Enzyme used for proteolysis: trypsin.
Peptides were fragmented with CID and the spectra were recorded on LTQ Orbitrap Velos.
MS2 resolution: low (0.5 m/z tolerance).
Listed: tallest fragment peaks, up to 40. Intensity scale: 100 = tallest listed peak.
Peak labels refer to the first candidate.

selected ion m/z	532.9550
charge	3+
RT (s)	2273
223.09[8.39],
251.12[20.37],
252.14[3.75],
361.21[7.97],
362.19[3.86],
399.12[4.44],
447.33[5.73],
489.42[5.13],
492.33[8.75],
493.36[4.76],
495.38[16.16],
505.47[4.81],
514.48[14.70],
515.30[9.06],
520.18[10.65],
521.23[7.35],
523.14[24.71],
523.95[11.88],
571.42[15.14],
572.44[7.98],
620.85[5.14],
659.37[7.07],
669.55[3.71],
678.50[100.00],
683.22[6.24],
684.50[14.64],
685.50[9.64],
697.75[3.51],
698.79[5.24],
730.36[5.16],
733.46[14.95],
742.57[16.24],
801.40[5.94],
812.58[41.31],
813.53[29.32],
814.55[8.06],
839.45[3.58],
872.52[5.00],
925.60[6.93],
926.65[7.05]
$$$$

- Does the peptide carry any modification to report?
  No, none.

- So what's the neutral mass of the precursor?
  Computed: 1595.843 Da. Method: (m/z − 1.00728) × 3.

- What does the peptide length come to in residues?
  15 residues.

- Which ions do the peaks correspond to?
  y(3) +SHR (399.12), y(5) +EM (659.37), y(6) +A (730.36), y(7) +A (801.40), y(8) +A (872.52), y(12)++ (620.85), y(13)++ +D (678.50), y(14)++ +K (742.57), y(14)+++ (495.38), y(14)-H2O++ (733.46)

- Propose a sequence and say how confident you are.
  IKDAALIAAAEMSHR (0.99)

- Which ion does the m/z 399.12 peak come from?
  m/z 399.12 is identified as y(3), representing the last 3 residues (SHR), charge 1+.